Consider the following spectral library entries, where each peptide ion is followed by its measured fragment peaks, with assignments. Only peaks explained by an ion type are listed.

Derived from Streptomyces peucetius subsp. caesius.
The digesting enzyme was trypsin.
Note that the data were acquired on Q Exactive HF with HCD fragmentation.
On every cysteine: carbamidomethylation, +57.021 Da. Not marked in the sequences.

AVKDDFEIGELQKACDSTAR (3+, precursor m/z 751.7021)
[171.113] 15 b2; [175.119] 43 y1; [187.071] 17 internal GE; [200.140] 17 internal KA; [242.149] 21 internal LQ
[277.119] 15 internal FE; [300.156] 16 internal EIG; [378.130] 15 internal DDF; [434.236] 66 y4; [549.257] 20 y5
[668.323] 24 y12++; [709.292] 49 y6; [724.862] 17 y13++; [780.332] 100 y7; [805.380] 15 b7
[862.921] 13 y15++; [863.420] 16 y15++ iso1; [908.427] 60 y8; [920.425] 18 y16++; [977.940] 26 y17++
[1019.461] 15 y9-NH3; [1036.478] 31 y9; [1041.998] 21 y18++; [1149.565] 17 y10; [1335.634] 42 y12
[1448.715] 16 y13
Posterior probability: 99%

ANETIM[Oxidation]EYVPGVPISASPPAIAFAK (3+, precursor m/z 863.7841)
[183.149] 92 internal PI-CO; [211.144] 34 internal PI; [218.150] 9 y2; [254.150] 25 internal VPG; [266.150] 8 internal PPA
[277.086] 11 internal M[Oxidation]E; [280.166] 20 internal PIS-H2O; [298.176] 29 internal PIS; [351.202] 18 internal PGVP; [369.214] 10 internal PISA
[379.234] 13 internal PPAI; [398.168] 7 b4-H2O; [436.253] 19 y4; [440.149] 13 internal M[Oxidation]EY; [450.270] 12 internal PPAIA
[456.248] 13 internal PISAS; [511.248] 9 b5-H2O; [635.366] 12 y13++; [717.428] 14 y7; [814.483] 100 y8
[901.515] 46 y9; [968.412] 13 b8; [972.552] 21 y10; [1050.450] 13 b9-NH3; [1059.585] 70 y11
[1067.470] 15 b9; [1172.660] 10 y12; [1221.547] 10 b11; [1269.718] 38 y13; [1320.612] 9 b12
Posterior probability: 99%

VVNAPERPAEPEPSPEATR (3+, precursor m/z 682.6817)
[158.093] 13 y1-NH3; [171.149] 84 a2; [175.119] 49 y1; [186.087] 17 internal NA; [199.109] 17 internal PE-CO
[199.144] 48 b2; [214.118] 14 internal VN; [227.103] 23 internal PE; [285.156] 15 internal VNA; [287.152] 12 y5++
[313.187] 37 b3; [347.205] 24 y3; [383.204] 14 internal PER; [464.251] 19 b5-NH3; [573.300] 34 y5
[680.336] 14 internal PERPAE; [757.385] 100 y7; [831.909] 98 y15++; [867.433] 23 y16++; [915.932] 24 y17-NH3++
[924.450] 85 y17++; [983.467] 28 y9; [1063.539] 27 b10; [1280.600] 18 y12
Posterior probability: 99%

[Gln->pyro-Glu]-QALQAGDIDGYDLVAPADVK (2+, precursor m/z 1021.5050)
[147.113] 8 y1; [169.097] 7 internal AP; [201.124] 8 internal DI-CO; [229.118] 7 internal DI; [242.150] 27 internal LQ
[246.182] 24 y2; [268.166] 16 a3; [284.124] 33 internal PAD; [296.161] 33 b3; [313.188] 22 internal ALQ
[355.161] 10 internal APAD; [361.208] 12 y3; [372.153] 15 internal QAGD; [383.193] 17 internal PADV; [424.220] 56 b4
[495.258] 49 b5; [529.300] 100 y5; [552.279] 11 b6; [600.337] 62 y6; [667.308] 17 b7
[699.400] 11 y7; [812.487] 7 y8; [927.513] 9 y9; [1147.598] 15 y11; [1262.624] 11 y12
[1547.751] 9 y15
Posterior probability: 90%

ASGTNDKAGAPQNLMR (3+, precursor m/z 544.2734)
[131.082] 34 a2; [158.092] 23 y1-NH3; [159.076] 30 b2; [175.119] 100 y1; [198.086] 14 b3-H2O
[226.119] 34 internal GAP; [306.160] 22 y2; [379.702] 24 y6++; [533.287] 63 y4; [661.341] 38 y5
[736.863] 18 y14++; [741.368] 14 y6-NH3; [758.401] 91 y6; [886.451] 46 y8; [957.489] 52 y9
Posterior probability: 99%